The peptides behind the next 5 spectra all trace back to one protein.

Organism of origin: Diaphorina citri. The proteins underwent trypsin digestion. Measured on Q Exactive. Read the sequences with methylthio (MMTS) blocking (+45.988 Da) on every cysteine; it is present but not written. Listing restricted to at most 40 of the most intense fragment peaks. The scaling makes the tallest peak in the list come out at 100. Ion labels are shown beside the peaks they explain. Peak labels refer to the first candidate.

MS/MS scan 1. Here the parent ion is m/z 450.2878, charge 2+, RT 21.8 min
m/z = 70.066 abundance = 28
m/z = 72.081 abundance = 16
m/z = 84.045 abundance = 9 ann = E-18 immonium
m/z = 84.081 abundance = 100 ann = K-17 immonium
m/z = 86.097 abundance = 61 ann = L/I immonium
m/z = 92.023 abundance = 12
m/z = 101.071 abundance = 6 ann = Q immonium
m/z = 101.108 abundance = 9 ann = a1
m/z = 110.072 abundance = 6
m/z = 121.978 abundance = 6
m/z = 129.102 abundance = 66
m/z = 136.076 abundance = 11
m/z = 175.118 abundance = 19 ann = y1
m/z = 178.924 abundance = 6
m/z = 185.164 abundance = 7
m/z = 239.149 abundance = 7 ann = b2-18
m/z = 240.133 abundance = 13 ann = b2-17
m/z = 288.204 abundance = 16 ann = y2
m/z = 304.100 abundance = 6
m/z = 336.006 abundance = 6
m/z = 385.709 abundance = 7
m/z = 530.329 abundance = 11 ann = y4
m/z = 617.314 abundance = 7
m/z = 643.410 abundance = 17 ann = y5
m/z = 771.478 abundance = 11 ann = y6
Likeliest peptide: KQILELR
Probability: 99%

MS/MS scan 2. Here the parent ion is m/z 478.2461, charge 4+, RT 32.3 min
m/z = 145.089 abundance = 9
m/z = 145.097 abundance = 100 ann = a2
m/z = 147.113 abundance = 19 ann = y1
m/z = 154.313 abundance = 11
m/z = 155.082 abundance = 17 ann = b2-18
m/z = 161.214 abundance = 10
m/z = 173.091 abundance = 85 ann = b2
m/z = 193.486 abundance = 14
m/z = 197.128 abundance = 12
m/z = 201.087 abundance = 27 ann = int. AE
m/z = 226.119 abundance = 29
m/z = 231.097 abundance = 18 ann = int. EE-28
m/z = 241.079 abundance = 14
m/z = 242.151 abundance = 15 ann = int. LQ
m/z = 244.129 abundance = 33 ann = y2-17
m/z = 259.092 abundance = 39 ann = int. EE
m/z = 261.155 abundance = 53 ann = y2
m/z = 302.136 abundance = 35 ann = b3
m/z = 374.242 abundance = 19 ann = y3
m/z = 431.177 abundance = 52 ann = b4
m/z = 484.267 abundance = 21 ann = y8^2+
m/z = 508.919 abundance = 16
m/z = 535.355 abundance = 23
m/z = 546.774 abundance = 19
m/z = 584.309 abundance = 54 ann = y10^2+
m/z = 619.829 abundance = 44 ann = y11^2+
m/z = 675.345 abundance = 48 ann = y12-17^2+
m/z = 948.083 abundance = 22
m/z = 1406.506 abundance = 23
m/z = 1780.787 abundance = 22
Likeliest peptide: TAEELQAAEDKVNHLNK
Probability: 99%

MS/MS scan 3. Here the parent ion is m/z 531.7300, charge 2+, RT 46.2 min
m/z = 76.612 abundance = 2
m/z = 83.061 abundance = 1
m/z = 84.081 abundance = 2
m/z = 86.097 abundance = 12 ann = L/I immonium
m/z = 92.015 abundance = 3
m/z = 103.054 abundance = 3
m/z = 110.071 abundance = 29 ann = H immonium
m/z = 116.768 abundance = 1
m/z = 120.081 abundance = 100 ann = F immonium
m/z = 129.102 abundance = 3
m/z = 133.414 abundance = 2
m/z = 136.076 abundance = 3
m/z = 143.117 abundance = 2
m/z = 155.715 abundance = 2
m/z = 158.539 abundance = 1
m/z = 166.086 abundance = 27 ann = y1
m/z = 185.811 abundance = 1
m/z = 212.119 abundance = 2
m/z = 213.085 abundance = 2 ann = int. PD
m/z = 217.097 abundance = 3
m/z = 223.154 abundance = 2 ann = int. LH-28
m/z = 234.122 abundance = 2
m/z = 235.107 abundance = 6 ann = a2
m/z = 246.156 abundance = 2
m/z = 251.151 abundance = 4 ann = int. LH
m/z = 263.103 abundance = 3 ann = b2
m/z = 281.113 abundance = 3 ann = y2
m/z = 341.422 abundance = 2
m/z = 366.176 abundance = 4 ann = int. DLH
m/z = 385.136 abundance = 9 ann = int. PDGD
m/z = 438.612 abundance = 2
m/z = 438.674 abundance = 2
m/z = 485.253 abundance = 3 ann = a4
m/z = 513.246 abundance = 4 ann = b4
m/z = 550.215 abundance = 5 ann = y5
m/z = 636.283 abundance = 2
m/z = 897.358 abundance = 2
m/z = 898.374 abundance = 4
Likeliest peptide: FDLHPDGDF
Probability: 99%

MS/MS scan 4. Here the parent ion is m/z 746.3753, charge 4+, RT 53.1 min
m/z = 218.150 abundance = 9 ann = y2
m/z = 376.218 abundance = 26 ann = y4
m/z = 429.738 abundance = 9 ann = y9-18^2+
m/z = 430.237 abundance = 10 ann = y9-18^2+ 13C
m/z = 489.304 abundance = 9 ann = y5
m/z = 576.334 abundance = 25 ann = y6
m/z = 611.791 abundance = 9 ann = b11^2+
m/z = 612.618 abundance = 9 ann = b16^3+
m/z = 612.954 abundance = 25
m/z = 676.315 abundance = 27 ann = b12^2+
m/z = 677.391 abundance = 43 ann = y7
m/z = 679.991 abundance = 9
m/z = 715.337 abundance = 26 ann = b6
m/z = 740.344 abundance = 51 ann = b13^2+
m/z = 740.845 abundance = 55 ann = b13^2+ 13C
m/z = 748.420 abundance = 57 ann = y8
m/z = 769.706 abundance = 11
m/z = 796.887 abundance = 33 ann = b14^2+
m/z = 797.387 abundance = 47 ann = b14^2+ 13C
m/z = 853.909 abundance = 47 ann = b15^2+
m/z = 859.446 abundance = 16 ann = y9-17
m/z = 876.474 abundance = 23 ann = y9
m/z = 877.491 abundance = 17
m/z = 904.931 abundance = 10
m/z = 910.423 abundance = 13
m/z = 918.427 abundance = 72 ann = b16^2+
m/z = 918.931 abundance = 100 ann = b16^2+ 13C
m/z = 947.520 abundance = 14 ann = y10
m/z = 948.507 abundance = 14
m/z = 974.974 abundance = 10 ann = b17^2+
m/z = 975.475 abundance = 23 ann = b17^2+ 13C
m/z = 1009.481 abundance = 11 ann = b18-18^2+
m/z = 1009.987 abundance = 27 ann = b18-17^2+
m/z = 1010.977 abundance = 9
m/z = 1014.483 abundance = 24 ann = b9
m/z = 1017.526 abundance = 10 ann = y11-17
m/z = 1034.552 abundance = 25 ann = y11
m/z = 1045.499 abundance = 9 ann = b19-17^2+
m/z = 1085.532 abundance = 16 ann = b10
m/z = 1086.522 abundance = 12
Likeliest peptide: RQAETELADAHEQLNELSAQATSISAAK
Probability: 99%

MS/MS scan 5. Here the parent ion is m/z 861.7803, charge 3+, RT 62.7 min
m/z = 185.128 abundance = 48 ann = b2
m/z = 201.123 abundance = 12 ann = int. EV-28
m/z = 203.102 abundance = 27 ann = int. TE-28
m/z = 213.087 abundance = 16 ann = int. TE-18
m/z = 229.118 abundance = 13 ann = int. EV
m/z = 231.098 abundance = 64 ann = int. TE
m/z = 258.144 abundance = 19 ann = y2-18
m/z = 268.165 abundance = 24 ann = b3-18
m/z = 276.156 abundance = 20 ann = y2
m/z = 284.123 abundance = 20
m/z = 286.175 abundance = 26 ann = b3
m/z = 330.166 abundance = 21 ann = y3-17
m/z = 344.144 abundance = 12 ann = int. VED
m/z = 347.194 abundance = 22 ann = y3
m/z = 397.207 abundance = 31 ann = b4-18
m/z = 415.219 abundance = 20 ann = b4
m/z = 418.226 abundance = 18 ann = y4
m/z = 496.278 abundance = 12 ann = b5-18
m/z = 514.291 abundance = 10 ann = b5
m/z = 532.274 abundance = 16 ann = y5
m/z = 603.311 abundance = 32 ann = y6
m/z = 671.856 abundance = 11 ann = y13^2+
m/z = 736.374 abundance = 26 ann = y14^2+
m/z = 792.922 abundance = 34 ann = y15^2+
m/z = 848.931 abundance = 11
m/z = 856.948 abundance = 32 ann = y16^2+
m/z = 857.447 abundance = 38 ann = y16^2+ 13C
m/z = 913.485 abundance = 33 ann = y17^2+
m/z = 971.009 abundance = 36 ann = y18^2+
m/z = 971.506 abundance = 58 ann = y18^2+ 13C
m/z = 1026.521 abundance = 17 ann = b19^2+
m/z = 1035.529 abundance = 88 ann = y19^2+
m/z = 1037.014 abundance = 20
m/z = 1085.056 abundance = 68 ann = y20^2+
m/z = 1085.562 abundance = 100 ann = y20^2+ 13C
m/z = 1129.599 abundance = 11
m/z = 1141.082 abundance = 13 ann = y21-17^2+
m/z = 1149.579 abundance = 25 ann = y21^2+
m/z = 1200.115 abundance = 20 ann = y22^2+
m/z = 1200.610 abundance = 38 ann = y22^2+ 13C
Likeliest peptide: LATEVEDLQLEVDRANAIANAAEK
Probability: 99%

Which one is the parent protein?
Myosin heavy chain, muscle-like (LOC103512418, A0A3Q0IZQ4).

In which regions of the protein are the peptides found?
KQILELR (188-194), TAEELQAAEDKVNHLNK (309-325), LATEVEDLQLEVDRANAIANAAEK (560-583), RQAETELADAHEQLNELSAQATSISAAK (967-994), FDLHPDGDF (1220-1228).

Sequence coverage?
Of the 1228 residues in the protein, the peptides cover 85, or 7%.